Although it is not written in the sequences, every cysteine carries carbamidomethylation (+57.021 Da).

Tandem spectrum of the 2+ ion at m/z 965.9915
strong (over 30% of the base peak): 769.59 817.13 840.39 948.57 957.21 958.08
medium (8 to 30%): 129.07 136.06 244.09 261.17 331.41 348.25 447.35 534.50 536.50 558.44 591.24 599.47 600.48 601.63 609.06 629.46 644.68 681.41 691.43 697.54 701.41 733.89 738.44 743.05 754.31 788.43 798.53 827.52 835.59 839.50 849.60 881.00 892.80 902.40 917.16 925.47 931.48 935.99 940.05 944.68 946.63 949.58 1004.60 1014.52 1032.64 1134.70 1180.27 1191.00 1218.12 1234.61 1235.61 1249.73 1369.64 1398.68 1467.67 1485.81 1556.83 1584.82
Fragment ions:
129.07,y1-H2O
136.06,Imm-Y
244.09,y2-NH3
261.17,y2
348.25,y3
447.35,y4
701.41,a6
743.05,b13 2+
798.53,y7
931.48,b8
957.21,p-H2O 2+
1004.60,a9
1014.52,b9-H2O
1032.64,b9
1234.61,b11
1235.61,b11 isotope
1467.67,b13-NH3
Sequences that fit:
* QRLETTTTTTTYSVSNK: 0.99
Mods: none
Chemical formula: C80H135N23O32
Theoretical neutral mass: 1929.9643 Da
Bonds covered: 7 of 16
Residues whose order the peaks leave open: Q1-T8, Y12-S13, N16-K17

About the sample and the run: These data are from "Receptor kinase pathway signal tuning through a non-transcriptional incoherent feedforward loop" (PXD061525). Derived from Arabidopsis thaliana. The sample: treatment: CLE45 peptide; material: roots; dose: 20 nM; time: 3 h treatment; extract: anti-GFP immunoprecipitate, gel lane 15-250 kDa. The digest was prepared with trypsin. Spectra from Orbitrap Fusion. Fragment tolerance: 0.5 m/z.